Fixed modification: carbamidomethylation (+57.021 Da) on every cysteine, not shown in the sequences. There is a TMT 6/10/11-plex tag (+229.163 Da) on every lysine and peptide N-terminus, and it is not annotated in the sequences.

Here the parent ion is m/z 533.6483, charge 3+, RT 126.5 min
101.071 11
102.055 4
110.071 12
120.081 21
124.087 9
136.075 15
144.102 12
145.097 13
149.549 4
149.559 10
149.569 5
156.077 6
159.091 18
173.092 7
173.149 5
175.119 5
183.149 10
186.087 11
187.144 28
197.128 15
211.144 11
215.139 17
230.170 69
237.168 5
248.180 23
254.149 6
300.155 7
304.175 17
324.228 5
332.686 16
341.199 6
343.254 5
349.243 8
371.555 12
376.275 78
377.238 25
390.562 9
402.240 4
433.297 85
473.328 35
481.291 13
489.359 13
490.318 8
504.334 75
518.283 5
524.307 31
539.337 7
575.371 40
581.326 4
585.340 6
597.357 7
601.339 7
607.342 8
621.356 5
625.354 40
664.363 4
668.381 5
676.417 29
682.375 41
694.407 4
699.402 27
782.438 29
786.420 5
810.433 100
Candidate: FFTGQITAAGK
Probability correct: 0.99
PTMs: only the fixed ones
Error: -0.2 ppm
Neutral mass: 1597.923 Da
Stretches of unproven order: none
Identified fragments: 101.071 (immonium Q), 120.081 (immonium F), 145.097 (TA-CO internal), 173.092 (TA internal), 186.087 (GQ internal), 187.144 (IT-CO internal), 197.128 (IT-H2O internal), 215.139 (IT internal), 230.170 (whole tag), 349.243 (a1), 376.275 (y1), 377.238 (b1), 433.297 (y2), 504.334 (y3), 524.307 (b2), 575.371 (y4), 597.357 (a3), 607.342 (b3-H2O), 625.354 (b3), 664.363 (b4-H2O), 676.417 (y5), 682.375 (b4), 782.438 (a5), 810.433 (b5)

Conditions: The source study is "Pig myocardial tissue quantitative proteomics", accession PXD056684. Origin (species): Sus scrofa domesticus. Recorded for this sample: strain: Large White; material: myocardial tissue. The peptides result from digestion with trypsin. Acquired on Orbitrap Fusion with HCD.